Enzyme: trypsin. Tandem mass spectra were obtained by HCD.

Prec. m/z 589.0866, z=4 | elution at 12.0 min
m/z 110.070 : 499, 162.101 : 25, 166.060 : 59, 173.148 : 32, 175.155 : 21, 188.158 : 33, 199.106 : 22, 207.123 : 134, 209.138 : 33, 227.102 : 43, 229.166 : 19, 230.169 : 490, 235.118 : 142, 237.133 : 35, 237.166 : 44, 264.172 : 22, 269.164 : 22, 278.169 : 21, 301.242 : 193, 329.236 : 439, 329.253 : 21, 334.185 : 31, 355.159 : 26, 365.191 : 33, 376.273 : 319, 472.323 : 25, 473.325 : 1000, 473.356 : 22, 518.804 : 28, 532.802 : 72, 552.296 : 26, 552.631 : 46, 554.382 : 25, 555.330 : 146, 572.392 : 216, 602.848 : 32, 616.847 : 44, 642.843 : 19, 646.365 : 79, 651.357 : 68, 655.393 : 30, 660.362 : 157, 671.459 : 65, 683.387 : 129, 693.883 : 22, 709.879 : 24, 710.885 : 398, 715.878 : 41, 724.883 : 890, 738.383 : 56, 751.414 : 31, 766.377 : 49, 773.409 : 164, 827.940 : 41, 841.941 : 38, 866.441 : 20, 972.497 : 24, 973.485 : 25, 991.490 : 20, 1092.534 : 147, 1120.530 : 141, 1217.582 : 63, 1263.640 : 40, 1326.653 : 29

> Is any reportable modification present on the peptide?
Modified: yes (a TMT 6/10/11-plex tag on the N-terminus and a TMT 6/10/11-plex tag on K17).

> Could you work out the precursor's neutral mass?
2352.317 Da, the result of (m/z minus 1.00728) times 4.

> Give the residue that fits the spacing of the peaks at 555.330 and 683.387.
The peaks are 128.057 apart, matching glutamine (Q) with residue mass 128.059.

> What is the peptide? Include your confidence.
(tmt)-VPEQPQRPASEPHVVPK(tmt)
P(correct): 99%

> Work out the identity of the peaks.
110.070	Imm-H
199.106	int PE-CO
207.123	int PH-CO
209.138	int HV-CO
227.102	int PE
230.169	tag ion
235.118	int PH
237.133	int HV
237.166	y2^2+
301.242	a1
329.236	b1
334.185	int PHV
355.159	int PEQ
376.273	y1
473.325	y2
532.802	b7^2+
554.382	y3-H2O
555.330	b3
572.392	y3
616.847	b9^2+
651.357	b10-H2O^2+
655.393	a4
660.362	b10^2+
671.459	y4
683.387	b4
715.878	b11-H2O^2+
724.883	b11^2+
773.409	b12^2+
841.941	b13^2+

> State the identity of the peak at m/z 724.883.
The signal at m/z 724.883 corresponds to b11^2+, namely the first 11 residues (VPEQPQRPASE), charge 2+.

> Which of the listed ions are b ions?
b1, b3, b4, b7, b9, b10, b11, b12 and b13.

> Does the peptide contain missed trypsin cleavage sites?
Zero missed sites.